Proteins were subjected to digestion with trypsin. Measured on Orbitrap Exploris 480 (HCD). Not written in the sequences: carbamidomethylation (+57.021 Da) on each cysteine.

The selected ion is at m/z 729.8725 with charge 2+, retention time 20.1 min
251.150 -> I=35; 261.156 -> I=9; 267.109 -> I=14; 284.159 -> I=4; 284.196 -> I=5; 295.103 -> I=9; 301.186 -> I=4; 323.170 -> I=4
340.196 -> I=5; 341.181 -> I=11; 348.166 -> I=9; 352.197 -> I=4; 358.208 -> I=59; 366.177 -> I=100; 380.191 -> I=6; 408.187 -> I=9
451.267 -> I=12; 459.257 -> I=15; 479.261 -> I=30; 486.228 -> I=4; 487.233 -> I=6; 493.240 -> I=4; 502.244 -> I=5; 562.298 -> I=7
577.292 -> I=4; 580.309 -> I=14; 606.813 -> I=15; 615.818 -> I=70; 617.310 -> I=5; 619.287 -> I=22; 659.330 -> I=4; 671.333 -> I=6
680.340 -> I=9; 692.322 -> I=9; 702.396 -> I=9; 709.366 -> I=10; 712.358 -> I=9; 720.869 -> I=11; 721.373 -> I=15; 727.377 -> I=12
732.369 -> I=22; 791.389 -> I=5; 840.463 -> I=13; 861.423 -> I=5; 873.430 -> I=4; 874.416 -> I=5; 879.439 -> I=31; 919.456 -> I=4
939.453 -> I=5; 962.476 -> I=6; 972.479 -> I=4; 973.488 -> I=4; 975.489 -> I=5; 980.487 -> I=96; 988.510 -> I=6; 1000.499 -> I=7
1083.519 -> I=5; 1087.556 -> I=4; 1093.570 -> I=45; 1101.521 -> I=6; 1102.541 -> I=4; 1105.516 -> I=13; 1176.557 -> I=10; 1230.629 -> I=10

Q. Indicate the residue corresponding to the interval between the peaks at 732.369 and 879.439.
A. For a gap of 147.070, the match is phenylalanine (F), with residue mass 147.068.

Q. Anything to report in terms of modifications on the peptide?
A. No, none.

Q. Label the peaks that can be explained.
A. int HL (251.150) | y2 (261.156) | int EH (267.109) | y3-H2O (340.196) | y3-NH3 (341.181) | b3-H2O (348.166) | int HLT (352.197) | y3 (358.208) | b3 (366.177) | int EHL (380.191) | a4 (451.267) | y4 (459.257) | b4 (479.261) | b5-H2O (562.298) | b5 (580.309) | y10-H2O²⁺ (606.813) | y10²⁺ (615.818) | y5 (619.287) | y11-H2O²⁺ (671.333) | y11²⁺ (680.340) | b6-H2O (709.366) | p-H2O²⁺ (720.869) | p-H2O²⁺ 13C (721.373) | b6 (727.377) | y6 (732.369) | b7 (840.463) | y7-H2O (861.423) | y7 (879.439) | y8-H2O (962.476) | y8 (980.487) | b8 (1000.499) | b9-H2O (1083.519) | y9 (1093.570) | y10 (1230.629)

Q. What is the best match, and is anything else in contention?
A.
  VEHLTFICTPNK (99%)

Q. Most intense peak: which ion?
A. m/z 366.177: b3, the first 3 residues (VEH), charge 1+.

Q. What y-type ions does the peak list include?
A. y2, y3, y4, y5, y6, y7, y8, y9, y10 and y11.

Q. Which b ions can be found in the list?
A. b3, b4, b5, b6, b7 and b8.